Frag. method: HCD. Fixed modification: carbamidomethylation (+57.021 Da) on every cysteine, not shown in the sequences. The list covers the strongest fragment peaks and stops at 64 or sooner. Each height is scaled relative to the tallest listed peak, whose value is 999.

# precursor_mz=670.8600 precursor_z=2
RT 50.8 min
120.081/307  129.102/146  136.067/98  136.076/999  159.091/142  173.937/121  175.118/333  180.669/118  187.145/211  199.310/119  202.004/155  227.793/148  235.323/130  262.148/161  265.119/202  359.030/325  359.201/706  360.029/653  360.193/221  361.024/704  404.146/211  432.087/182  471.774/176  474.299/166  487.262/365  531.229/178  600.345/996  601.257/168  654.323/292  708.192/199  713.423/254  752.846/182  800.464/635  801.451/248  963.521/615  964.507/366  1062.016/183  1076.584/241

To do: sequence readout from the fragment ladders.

Neutral precursor mass: 1339.705 Da, from m/z 670.8600 at charge 2+.

y ladder (C-terminus first), start = water + proton (19.018):
y1 175.118: +156.100 = R
y2 262.148: +87.030 = S
y3 359.201: +97.053 = P
y4 487.262: +128.061 = Q
y5 600.345: +113.083 = L/I
y6 713.423: +113.078 = L/I
y7 800.464: +87.041 = S
y8 963.521: +163.057 = Y
The last y ion falls 377.19 short of MH+, which corresponds to unidentified residues

Partial sequence: (377.19 Da)YSLLQPSR. Read L as L or I.

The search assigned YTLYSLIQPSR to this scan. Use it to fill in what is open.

- YTL: calculated 377.195, observed 377.19
Total: 1339.714 Da calculated, 1339.705 Da from the precursor.

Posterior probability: 99%
Matched peaks:
mz,ion
136.076,Imm-Y
175.118,y1
262.148,y2
265.119,b2
359.201,y3
360.193,b3-H2O
487.262,y4
600.345,y5
713.423,y6
800.464,y7
963.521,y8
964.507,b8-H2O